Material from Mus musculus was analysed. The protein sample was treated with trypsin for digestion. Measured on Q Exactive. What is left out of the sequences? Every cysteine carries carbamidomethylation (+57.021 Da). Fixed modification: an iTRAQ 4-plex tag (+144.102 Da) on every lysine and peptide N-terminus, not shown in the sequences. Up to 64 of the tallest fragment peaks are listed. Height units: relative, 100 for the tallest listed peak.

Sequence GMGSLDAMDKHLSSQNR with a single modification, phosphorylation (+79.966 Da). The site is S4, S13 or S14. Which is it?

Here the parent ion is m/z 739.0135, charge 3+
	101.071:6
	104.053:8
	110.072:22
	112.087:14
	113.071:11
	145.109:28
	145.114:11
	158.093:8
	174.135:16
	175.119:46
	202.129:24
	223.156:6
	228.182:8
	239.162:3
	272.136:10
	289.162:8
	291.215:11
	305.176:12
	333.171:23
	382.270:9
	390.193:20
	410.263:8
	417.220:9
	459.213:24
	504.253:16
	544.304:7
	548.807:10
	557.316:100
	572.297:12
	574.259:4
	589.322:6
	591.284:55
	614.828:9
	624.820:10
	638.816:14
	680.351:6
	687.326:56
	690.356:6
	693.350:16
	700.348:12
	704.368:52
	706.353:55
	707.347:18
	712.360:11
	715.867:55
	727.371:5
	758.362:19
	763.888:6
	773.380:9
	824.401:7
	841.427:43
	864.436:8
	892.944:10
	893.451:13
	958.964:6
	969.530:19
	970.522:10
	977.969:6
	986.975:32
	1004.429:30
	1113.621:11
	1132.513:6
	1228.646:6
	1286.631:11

The ions y(8)(2+) at 557.316, y(5) at 591.284 and y(11)(2+) at 715.867 fit S4 and not S13. The site that agrees with y(8)(2+) at 557.316, y(5) at 591.284 and y(11)(2+) at 715.867 is S4 and not S14. Modified at S4: GMGS[Phospho]LDAMDKHLSSQNR.

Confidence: 99%
Assigned peaks: 557.316 y(8)(2+), 687.326 b(6)-98, 591.284 y(5), 706.353 prec-98(3+), 715.867 y(11)(2+), 704.368 y(6), 175.119 y(1), 841.427 y(7), 1004.429 b(9)-98, 145.109 intact tag, 459.213 b(4)-98, 202.129 b(1), 333.171 b(2), 110.072 immonium H, 390.193 b(3), 758.362 b(7)-98, 707.347 b(11)-98(2+), 504.253 y(4), 174.135 a(1), 638.816 b(10)-98(2+), 112.087 immonium R-17, 893.451 y(15)-98(2+)+i, 305.176 a(2), 572.297 b(5)-98, 1113.621 y(8), 892.944 y(15)-98(2+), 272.136 y(2)-17, 548.807 y(8)-17(2+), 614.828 y(9)(2+), 382.270 int. KH-28, 773.380 y(12)(2+), 417.220 y(3), 158.093 y(1)-17, 289.162 y(2), 410.263 int. KH, 864.436 y(14)-98(2+), 104.053 immonium M, 824.401 y(7)-17, 101.071 immonium Q, 680.351 y(10)(2+), 1228.646 y(9), 763.888 b(12)-98(2+), 574.259 y(5)-17